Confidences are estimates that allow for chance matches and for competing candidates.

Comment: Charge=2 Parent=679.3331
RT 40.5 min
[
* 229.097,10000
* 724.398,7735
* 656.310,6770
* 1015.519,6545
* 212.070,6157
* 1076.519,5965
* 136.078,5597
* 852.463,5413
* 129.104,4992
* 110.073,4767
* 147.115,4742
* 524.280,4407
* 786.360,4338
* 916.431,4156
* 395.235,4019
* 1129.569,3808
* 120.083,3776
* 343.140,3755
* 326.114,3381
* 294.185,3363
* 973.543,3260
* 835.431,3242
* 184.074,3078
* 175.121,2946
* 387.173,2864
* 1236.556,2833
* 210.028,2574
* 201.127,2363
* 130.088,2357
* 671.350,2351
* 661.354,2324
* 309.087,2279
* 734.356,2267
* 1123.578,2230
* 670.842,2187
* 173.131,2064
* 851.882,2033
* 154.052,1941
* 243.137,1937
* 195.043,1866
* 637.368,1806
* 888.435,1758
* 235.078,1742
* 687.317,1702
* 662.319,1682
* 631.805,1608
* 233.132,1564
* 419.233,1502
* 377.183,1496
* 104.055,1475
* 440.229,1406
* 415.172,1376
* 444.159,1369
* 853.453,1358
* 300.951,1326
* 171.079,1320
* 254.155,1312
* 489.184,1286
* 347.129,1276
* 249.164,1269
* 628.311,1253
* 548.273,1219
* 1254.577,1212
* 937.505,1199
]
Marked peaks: 147.115 is y1+; 294.185 is y2+; 395.235 is y3+; 524.280 is y4+; 637.368 is y5+; 724.398 is y6+; 852.463 is y7+; 1015.519 is y8+; 1129.569 is y9+; 229.097 is b2+; 343.140 is b3+; 129.104 is y1-H2O+; 130.088 is y1-NH3+; 835.431 is y7-NH3+; 212.070 is b2-NH3+; 326.114 is b3-NH3+; 489.184 is b4-NH3+; 120.083 is imm F; 136.078 is imm Y
Possible peptides:
  NNNYQSIETFK: 0.99
Mods: none; Elemental formula: C59H88N16O21; Matched intensity: 46%; Bonds covered: 9 of 10; Organism: Brochothrix thermosphacta; Measured neutral mass: 1356.652 Da; Residues the ladder does not order: none

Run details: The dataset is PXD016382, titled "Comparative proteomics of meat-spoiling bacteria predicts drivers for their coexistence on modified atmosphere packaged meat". Sample conditions: material: bacterial cells; medium: meat simulation medium; time: exponential growth phase. Digestion protease: trypsin. The mass spectrometer used was Q Exactive HF-X, with HCD as the fragmentation method.